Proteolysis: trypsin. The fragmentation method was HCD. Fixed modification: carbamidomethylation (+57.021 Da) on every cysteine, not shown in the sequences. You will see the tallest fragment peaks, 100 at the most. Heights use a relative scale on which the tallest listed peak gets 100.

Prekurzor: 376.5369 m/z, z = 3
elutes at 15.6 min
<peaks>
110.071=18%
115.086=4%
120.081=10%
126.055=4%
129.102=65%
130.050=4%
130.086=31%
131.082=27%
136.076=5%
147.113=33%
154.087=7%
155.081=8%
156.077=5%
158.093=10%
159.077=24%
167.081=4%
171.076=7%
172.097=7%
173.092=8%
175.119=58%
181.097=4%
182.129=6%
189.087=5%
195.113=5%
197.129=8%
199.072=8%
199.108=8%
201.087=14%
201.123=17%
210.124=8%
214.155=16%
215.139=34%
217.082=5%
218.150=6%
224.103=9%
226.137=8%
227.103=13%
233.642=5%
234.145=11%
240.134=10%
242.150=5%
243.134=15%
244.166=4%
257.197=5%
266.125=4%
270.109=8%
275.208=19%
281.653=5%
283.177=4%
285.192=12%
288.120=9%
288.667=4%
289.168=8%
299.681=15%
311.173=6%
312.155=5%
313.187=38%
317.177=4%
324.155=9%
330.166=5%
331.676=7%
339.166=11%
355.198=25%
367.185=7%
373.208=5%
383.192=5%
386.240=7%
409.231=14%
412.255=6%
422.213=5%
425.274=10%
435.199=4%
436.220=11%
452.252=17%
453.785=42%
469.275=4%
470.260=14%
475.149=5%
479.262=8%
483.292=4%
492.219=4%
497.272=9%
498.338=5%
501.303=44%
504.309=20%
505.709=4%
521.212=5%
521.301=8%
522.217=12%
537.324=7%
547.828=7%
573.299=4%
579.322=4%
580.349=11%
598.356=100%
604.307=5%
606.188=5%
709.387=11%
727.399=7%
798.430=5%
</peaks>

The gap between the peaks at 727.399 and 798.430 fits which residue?
Spacing 71.031 -> alanine (A), residue mass 71.037.

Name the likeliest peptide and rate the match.
1. LESAEPPEKK	firm, 99%

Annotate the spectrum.
y1 = 147.113, y2 = 275.208, y4 = 501.303, y5 = 598.356, y5²⁺ = 299.681, y6 = 727.399, y7 = 798.430, b2 = 243.134, b3 = 330.166, y1-H2O = 129.102, y1-NH3 = 130.086, y2-H2O = 257.197, y3-H2O = 386.240, y4-H2O = 483.292, y4-H2O²⁺ = 242.150, y5-H2O = 580.349, y6-H2O = 709.387, y6-H2O²⁺ = 355.198, b3-H2O = 312.155, b4-H2O = 383.192, a2 = 215.139, int(ESA-H2O) = 270.109, int(ESA) = 288.120, int(EPP) = 324.155, int(PPEK) = 452.252